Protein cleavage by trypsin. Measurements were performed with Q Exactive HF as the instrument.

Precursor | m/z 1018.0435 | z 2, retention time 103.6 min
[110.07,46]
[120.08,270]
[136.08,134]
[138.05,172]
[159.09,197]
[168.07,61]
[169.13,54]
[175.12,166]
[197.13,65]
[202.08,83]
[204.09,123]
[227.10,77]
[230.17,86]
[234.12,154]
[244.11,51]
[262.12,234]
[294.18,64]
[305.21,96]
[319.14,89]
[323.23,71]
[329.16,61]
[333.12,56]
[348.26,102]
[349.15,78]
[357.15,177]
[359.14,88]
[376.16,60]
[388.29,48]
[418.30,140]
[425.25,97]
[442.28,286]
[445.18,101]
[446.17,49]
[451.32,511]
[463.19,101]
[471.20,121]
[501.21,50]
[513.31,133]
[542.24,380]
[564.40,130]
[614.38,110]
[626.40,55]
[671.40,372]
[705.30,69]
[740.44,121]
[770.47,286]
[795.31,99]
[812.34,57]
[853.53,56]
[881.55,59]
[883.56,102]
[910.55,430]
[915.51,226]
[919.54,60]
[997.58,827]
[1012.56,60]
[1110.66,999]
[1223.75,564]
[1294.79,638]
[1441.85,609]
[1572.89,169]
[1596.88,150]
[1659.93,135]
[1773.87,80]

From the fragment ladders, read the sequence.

The 2+ precursor ion, m/z 1018.0435, has neutral mass 2034.072 Da.

We read the y series from the C-terminus, starting from water plus a proton (19.018):
y1 175.12: +156.10 = R
y? 442.28: +267.16 = unidentified residues
y? 513.31: +71.03 = A
y? 626.40: +113.09 = L/I
y? 740.44: +114.04 = N
y? 853.53: +113.09 = L/I
y? 910.55: +57.02 = G
y? 997.58: +87.03 = S
y? 1110.66: +113.08 = L/I
y? 1223.75: +113.09 = L/I
y? 1294.79: +71.04 = A
y? 1441.85: +147.06 = F
y? 1572.89: +131.04 = M
y? 1659.93: +87.04 = S
Intact peptide (MH+) less the final y ion: 375.15 = unidentified residues

We read the b series from the N-terminus, starting from a proton (1.007):
b2 262.12: +261.11 = maybe F + N; order not shown
b3 376.16: +114.04 = N
b4 463.19: +87.03 = S
b? 812.34: +349.15 = maybe W + Y; order not shown

These singly charged ions give only part of the sequence: [261.11]NSMFALLSGLNLA[267.16]R. L stands for leucine or isoleucine, which have the same mass.

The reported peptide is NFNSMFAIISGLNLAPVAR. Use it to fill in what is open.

Gap 261.11 -> NF (261.111)
Gap 267.16 -> PVA (267.158)
Calculated mass 2034.072 Da; observed 2034.072 Da.

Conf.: 99%
Annotation: 120.08 [immonium F] | 169.13 [internal-PV-CO] | 175.12 [y1] | 197.13 [internal-PV] | 202.08 [internal-NS] | 234.12 [a2] | 244.11 [b2-H2O] | 262.12 [b2] | 333.12 [internal-NSM] | 349.15 [internal-FNS] | 359.14 [b3-NH3] | 376.16 [b3] | 425.25 [y4-NH3] | 442.28 [y4] | 445.18 [b4-H2O] | 446.17 [b4-NH3] | 463.19 [b4] | 513.31 [y5] | 626.40 [y6] | 740.44 [y7] | 795.31 [b7-NH3] | 812.34 [b7] | 853.53 [y8] | 910.55 [y9] | 997.58 [y10] | 1110.66 [y11] | 1223.75 [y12] | 1294.79 [y13] | 1441.85 [y14] | 1572.89 [y15] | 1659.93 [y16]